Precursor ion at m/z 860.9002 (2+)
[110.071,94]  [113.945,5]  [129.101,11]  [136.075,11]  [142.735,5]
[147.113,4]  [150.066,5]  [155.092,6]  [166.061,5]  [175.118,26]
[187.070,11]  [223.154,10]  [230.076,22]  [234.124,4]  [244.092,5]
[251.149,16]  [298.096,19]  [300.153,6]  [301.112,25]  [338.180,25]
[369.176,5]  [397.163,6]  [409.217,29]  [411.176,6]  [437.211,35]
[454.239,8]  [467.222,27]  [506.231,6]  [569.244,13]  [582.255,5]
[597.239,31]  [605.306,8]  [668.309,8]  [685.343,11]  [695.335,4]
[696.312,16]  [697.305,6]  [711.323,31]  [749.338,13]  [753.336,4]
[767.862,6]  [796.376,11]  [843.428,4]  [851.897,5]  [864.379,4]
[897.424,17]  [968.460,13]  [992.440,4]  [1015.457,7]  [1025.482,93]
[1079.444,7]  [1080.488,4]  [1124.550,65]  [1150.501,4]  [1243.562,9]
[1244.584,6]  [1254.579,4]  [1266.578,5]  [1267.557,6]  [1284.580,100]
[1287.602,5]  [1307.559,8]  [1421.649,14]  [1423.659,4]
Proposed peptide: GELHC[Carbamidomethyl]VGATTLDEYR
Reliability: 99%
Modifications: carbamidomethylation on C5; Chemical formula: C72H113N21O26S; Precursor error: -1.6 ppm; Cleavages seen: 12 of 14; Neutral mass: 1719.786 Da; Order taken from the database: G1-E2, L11-D12
Ion assignments:
ion	m/z
y1	175.12
y2	338.18
y3	467.22
y5	695.34
y6	796.38
y7	897.42
y8	968.46
y9	1025.48
y10	1124.55
y11	1284.58
y12	1421.65
y12(2+)	711.32
y13(2+)	767.86
b2	187.07
b3	300.15
b4	437.21
b5	597.24
b6	696.31
b7	753.34
b12	1254.58
y11-H2O	1266.58
y11-NH3	1267.56
a4	409.22
a5	569.24
a6	668.31
parent-H2O(2+)	851.90
int. LH-CO	223.15
int. LH	251.15
int. HC[Carbamidomethyl]	298.10
int. HC[Carbamidomethyl]V	397.16
int. LHC[Carbamidomethyl]	411.18
Imm-H	110.07
Imm-Y	136.08

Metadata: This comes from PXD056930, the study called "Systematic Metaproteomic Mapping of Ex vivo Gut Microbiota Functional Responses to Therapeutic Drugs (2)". Sample details: organism: human gut metagenome; material: feces (ex vivo cultured gut microbiota). Enzyme: trypsin. Peptides were fragmented with HCD and the spectra were recorded on Orbitrap Exploris 480.